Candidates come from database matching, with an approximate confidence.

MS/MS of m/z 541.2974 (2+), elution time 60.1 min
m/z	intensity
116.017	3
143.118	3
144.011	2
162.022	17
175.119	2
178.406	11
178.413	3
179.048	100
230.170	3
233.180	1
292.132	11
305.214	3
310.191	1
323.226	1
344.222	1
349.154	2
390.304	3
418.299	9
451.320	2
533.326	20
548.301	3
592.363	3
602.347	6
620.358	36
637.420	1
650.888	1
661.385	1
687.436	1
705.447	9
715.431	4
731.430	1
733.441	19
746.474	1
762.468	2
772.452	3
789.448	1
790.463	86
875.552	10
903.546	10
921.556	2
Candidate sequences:
1. [TMTpro]-LDSLGLC[Carbamidomethyl] - near certain
PTMs: a TMTpro tag on the N-terminus and carbamidomethylation on C7 | Formula: C40[13C]7H81N9[15N]2O15S | Calculated monoisotopic mass: 1080.5810 Da | Precursor mass error: -0.7 ppm | Explained intensity: 85% | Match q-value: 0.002 | Protein: Translational activator of cytochrome c oxidase 1 (TACO1, Q9BSH4) | Protein positions: 246-252 | Organism: Homo sapiens
Interpreted peaks: 179.048 is y1, 292.132 is y2, 349.154 is y3, 418.299 is b1, 533.326 is b2, 620.358 is b3, 733.441 is b4, 790.463 is b5, 903.546 is b6, 602.347 is b3-H2O, 715.431 is b4-H2O, 772.452 is b5-H2O, 390.304 is a1, 592.363 is a3, 705.447 is a4, 762.468 is a5, 875.552 is a6, 305.214 is whole tag

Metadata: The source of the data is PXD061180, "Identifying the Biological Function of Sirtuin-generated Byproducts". Species sampled: Homo sapiens. The sample: strain: HCT116; material: cell lysate; extract: soluble fraction after 48-58 °C heat gradient; multiplexed treatments: water control, O-acetyl-ADP-ribose, ADP-ribose, nicotinamide, NAD, AMP (1 mM each). The proteins underwent trypsin digestion. Run on Orbitrap Fusion Lumos, fragmented with HCD.